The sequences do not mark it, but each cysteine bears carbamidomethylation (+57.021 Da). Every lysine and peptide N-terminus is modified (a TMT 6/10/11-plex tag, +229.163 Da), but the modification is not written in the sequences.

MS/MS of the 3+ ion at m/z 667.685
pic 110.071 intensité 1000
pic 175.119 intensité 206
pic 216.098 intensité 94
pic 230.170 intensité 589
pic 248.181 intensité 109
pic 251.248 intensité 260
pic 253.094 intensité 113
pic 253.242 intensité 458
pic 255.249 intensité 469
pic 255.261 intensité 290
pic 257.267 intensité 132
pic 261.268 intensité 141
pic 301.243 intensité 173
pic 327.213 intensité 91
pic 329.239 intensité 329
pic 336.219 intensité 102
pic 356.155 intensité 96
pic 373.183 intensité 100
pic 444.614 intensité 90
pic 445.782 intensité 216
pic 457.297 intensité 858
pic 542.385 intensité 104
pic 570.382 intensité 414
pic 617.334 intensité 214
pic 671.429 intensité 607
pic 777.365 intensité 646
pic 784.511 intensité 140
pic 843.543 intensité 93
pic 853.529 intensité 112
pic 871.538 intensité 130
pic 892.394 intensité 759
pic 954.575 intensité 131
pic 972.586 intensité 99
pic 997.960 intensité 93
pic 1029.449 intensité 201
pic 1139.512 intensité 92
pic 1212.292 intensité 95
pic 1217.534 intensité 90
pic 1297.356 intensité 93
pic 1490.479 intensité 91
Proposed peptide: VQITLSTHDCGGLSQR (confidence 99%)
Mods: only the fixed ones | Calculated mass: 2000.0312 Da | Bond coverage: 11 of 15 | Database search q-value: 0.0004 | Observed mass: 2000.033 Da | Stretches of unproven order: G11-Q15
Fragment assignments: 110.071 imm. H; 457.297 b2; 892.394 y8; 777.365 y7; 671.429 b4; 230.170 intact tag; 570.382 b3; 329.239 b1; 617.334 y6; 175.119 y1; 1029.449 y9; 301.243 a1; 784.511 b5; 954.575 b7-H2O; 871.538 b6; 253.094 int. HD; 853.529 b6-H2O; 542.385 a3; 373.183 y3-NH3; 972.586 b7; 216.098 int. SQ; 1217.534 y11

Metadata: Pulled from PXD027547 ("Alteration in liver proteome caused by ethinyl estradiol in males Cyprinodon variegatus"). Source organism: Cyprinodon variegatus. The sample: run type: fraction series; material: liver; sex: male; TMT mix: 5 ethinyl estradiol 100 ng/L pools and 5 solvent control (DMSO) pools; time: 7 days exposure. Digestion was done with trypsin. The experiment used LTQ Orbitrap Elite as its mass spectrometer.